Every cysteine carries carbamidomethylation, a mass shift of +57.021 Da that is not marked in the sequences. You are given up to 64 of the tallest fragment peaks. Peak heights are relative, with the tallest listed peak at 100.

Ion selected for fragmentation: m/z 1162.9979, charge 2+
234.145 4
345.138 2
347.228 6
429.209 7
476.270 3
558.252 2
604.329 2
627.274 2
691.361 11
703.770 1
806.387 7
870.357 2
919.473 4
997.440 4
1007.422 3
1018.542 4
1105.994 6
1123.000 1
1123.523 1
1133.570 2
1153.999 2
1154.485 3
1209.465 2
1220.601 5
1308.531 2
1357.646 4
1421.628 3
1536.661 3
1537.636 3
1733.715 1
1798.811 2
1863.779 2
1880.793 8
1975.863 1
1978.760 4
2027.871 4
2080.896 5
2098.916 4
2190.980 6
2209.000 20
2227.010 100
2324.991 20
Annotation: 2324.991 [parent]; 691.361 [y6]; 1880.793 [b17-98]; 429.209 [b4]; 806.387 [y7]; 347.228 [y3]; 2080.896 [b19-98]; 1220.601 [y11]; 1357.646 [y12]; 2098.916 [y19-98]; 997.440 [b18-98^2+]; 919.473 [y8]; 1018.542 [y9]; 2027.871 [y18-98]; 234.145 [y2]; 1978.760 [b17]; 1154.485 [parent-17^2+]; 476.270 [y4]; 1536.661 [b14-98]; 1007.422 [b9-98]; 1421.628 [b13-98]; 1153.999 [parent-18^2+]; 1798.811 [y16-98]; 1308.531 [b12-98]; 1209.465 [b11-98]; 345.138 [internal SQE]; 604.329 [y5]; 627.274 [b6-98]; 870.357 [b8-98]; 1133.570 [y10]; 558.252 [b5]; 703.770 [b12^2+]
Match: KANDES[Phospho]NEHSDVIDSQELSK
Confidence: 98%
PTMs: phosphorylation on S6
Chemical formula: C90H146N27O43P
Calculated monoisotopic mass: 2323.9805 Da
Cleavages seen: 13 of 19
Protein's organism: Homo sapiens

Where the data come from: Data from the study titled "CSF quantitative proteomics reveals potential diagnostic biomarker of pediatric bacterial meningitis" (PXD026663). In terms of species, the sample is from Homo sapiens. Sample conditions: material: cerebrospinal fluid. Protease for the digest: trypsin. Data acquired on Q Exactive. These are deconvoluted peaks, so an ion of higher charge, the precursor included, can appear at its 1+ m/z.